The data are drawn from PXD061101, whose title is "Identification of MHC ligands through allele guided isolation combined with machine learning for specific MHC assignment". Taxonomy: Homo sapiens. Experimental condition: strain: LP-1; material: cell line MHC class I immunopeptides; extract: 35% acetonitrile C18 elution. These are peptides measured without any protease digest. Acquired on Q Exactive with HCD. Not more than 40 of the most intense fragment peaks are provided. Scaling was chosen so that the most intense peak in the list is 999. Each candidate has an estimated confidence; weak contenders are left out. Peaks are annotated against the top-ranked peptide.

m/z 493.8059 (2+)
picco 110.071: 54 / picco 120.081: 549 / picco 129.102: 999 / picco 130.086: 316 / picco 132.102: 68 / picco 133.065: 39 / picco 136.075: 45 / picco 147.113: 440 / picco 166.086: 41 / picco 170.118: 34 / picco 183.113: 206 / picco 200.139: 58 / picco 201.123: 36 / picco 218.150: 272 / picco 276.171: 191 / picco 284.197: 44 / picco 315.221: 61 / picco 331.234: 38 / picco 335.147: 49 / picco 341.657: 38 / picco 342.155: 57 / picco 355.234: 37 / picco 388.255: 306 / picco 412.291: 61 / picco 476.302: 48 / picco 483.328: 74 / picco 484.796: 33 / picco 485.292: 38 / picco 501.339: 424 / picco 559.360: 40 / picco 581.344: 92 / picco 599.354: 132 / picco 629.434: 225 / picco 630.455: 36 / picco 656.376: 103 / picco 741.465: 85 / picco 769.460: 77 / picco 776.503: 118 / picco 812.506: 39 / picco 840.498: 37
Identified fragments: 120.081 imm F | 129.102 y1-H2O | 130.086 y1-NH3 | 147.113 y1 | 183.113 a2 | 200.139 y2-H2O | 201.123 y2-NH3 | 218.150 y2 | 276.171 internal FK | 284.197 internal LGL | 315.221 y6++ | 331.234 y3 | 355.234 internal LGLA | 388.255 y4 | 412.291 internal KLGL | 484.796 precursor-H2O++ | 485.292 precursor-NH3++ | 501.339 y5 | 581.344 b5-H2O | 599.354 b5 | 629.434 y6 | 656.376 b6 | 741.465 a7 | 769.460 b7 | 776.503 y7 | 812.506 a8 | 840.498 b8
Candidate: [Gln->pyro-Glu]-QVFKLGLAK - confident, 99%
Molecular formula: C48H79N11O11
Monoisotopic mass: 985.5961 Da
Explained intensity: 89%
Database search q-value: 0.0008
Order not fixed by the main ion series: Q1-V2